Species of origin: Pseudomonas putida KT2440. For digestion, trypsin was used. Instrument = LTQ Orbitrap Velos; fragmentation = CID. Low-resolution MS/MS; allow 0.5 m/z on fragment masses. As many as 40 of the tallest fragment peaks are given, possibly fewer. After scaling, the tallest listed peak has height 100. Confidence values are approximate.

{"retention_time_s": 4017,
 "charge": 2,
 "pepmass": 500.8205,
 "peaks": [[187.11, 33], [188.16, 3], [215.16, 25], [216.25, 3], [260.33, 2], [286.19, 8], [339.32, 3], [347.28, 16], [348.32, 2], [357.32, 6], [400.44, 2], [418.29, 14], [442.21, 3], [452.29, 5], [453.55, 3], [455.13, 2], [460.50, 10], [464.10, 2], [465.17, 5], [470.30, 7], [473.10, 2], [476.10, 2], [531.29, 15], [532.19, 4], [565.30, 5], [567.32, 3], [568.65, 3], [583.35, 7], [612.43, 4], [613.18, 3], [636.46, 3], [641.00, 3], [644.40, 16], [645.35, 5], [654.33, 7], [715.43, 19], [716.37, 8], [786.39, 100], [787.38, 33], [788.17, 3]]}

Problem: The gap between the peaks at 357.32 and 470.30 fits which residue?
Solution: Peak-to-peak difference 112.98; matches leucine or isoleucine (L/I), residue mass 113.08.

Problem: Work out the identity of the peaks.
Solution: y2 (260.33), y3 (347.28), y4 (418.29), y5 (531.29), y6 (644.40), y7 (715.43), y8 (786.39), b2 (215.16), b3 (286.19), b4 (357.32), b5 (470.30), b6 (583.35), b7 (654.33), b4-18 (339.32), b5-18 (452.29), b6-18 (565.30), b7-18 (636.46), a2 (187.11), y5+i (532.19), y6+i (645.35), y7+i (716.37), y8+i (787.38)

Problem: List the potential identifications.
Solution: TLAALLASLK [99%]

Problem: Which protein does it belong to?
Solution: Transcriptional regulator, TetR family (PP_5006, Q88D22), residues 123 to 132.

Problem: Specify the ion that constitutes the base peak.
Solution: m/z 786.39 is identified as y8, representing the last 8 residues (AALLASLK), charge 1+.